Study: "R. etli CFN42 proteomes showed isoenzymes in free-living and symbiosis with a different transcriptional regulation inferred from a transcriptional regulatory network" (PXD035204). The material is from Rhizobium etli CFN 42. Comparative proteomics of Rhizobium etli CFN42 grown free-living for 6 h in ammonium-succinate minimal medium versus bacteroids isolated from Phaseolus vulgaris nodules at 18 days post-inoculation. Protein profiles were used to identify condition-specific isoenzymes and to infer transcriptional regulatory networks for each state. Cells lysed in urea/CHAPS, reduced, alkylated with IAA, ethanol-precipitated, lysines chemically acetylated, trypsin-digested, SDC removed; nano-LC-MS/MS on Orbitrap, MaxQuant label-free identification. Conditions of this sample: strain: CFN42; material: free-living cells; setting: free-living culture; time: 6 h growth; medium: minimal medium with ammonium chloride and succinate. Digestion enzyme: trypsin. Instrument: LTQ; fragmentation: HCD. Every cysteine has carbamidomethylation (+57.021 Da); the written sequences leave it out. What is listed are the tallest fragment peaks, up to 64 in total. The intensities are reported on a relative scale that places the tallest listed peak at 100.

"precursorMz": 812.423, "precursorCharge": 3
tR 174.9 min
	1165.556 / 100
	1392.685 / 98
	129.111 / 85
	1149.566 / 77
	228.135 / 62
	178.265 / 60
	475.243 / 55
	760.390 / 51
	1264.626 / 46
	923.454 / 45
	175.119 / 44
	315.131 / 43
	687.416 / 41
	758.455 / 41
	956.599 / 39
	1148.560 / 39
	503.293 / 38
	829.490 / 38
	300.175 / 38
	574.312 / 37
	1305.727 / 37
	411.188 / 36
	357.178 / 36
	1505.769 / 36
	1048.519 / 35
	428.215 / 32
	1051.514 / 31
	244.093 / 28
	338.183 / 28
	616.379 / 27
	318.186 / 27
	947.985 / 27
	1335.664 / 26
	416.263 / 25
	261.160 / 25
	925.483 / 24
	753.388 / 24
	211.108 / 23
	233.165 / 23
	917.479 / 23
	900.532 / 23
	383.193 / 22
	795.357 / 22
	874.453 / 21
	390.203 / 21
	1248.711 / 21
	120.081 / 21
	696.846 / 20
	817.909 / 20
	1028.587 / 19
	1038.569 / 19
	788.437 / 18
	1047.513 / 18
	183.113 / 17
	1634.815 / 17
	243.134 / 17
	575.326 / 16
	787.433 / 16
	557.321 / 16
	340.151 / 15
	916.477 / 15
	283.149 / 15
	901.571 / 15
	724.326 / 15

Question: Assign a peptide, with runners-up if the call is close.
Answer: LNEALFLELGAVNQYWVHYR
Match confidence: 99%

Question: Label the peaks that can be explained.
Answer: 120.081 = immonium F; 175.119 = y1; 211.108 = b2-NH3; 228.135 = b2; 233.165 = internal LF-CO; 243.134 = internal LE; 244.093 = internal NE; 261.160 = internal LF; 315.131 = internal NEA; 338.183 = y2; 340.151 = b3-NH3; 357.178 = b3; 390.203 = internal FLE; 411.188 = b4-NH3; 428.215 = b4; 475.243 = y3; 574.312 = y4; 696.846 = y11^2+; 753.388 = y12^2+; 760.390 = y5; 817.909 = y13^2+; 874.453 = y14^2+; 923.454 = y6; 947.985 = y15^2+; 1051.514 = y7; 1165.556 = y8; 1264.626 = y9; 1335.664 = y10; 1392.685 = y11; 1505.769 = y12; 1634.815 = y13

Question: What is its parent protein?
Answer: Bacterioferritin (bfr, Q2K2W2), residues 19 to 38.

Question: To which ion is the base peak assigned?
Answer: The peak at m/z 1165.556 comes from y8, that is, the last 8 residues (NQYWVHYR), charge 1+.

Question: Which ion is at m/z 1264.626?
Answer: m/z 1264.626 represents y9, namely the last 9 residues (VNQYWVHYR), charge 1+.